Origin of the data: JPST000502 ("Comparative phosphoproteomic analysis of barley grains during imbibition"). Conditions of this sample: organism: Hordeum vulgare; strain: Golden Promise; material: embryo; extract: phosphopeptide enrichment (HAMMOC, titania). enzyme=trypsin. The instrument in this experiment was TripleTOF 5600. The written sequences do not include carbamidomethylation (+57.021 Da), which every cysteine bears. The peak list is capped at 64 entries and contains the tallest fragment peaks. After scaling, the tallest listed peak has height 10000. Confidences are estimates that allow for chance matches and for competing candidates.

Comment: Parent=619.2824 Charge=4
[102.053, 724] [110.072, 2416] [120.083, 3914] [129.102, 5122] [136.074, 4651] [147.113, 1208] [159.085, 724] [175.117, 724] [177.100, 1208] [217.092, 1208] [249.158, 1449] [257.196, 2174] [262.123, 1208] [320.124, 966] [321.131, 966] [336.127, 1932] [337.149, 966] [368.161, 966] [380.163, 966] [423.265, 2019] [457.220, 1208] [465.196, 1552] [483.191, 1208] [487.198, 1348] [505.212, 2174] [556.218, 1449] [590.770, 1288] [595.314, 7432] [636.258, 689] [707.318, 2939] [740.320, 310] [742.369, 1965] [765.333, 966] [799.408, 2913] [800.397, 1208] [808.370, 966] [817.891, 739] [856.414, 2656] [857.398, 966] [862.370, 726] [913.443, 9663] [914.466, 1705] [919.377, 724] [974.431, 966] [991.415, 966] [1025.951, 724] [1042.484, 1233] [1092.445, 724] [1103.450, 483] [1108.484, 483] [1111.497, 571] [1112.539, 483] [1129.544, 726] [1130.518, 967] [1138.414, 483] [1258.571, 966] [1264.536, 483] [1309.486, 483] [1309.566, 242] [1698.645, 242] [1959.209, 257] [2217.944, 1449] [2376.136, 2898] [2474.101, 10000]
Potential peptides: {"KKPS[Phospho]GGSHGGKDESEGGGFGDYLK": "45%", "KKPSGGS[Phospho]HGGKDESEGGGFGDYLK": "40%"}
The site of the modification is ambiguous.
Peak annotations for the first candidate: 147.113: y1, 423.265: y3, 595.314: y5, 742.369: y6, 799.408: y7, 856.414: y8, 913.443: y9, 457.220: y9++, 1042.484: y10, 1258.571: y12, 808.370: y16++, 2217.944: y22, 257.196: b2, 129.102: b2++, 1111.497: y11-H2O, 817.891: b18-H3PO4++, 2474.101: precursor, 320.124: internal FGD, 483.191: internal FGDY, 110.072: imm. H, 120.083: imm. F, 136.074: imm. Y